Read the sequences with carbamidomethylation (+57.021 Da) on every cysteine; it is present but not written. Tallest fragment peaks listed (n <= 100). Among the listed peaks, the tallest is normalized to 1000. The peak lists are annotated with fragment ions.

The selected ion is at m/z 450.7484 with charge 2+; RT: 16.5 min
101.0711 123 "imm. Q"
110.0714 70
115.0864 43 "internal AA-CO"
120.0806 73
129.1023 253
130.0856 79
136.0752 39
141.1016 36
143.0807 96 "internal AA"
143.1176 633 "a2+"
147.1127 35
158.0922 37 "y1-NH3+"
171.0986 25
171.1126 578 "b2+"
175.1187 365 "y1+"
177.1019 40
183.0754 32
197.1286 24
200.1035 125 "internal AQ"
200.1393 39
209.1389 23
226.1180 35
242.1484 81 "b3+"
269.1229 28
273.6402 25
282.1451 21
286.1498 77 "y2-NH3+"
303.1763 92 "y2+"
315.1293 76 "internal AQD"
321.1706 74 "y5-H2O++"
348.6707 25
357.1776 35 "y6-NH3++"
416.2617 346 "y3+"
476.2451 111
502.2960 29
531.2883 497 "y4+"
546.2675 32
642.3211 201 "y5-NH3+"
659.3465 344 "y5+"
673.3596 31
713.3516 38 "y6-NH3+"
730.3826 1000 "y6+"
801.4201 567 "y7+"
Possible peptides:
* VAAQDLQR	99%
Mods: none
Molecular formula: C37H65N13O13
Calculated monoisotopic mass: 899.4825 Da
Error: -0.3 ppm
Explained intensity: 83%
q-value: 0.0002

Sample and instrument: Proteins were cut into peptides with trypsin. How were the spectra acquired? On Q Exactive, using HCD.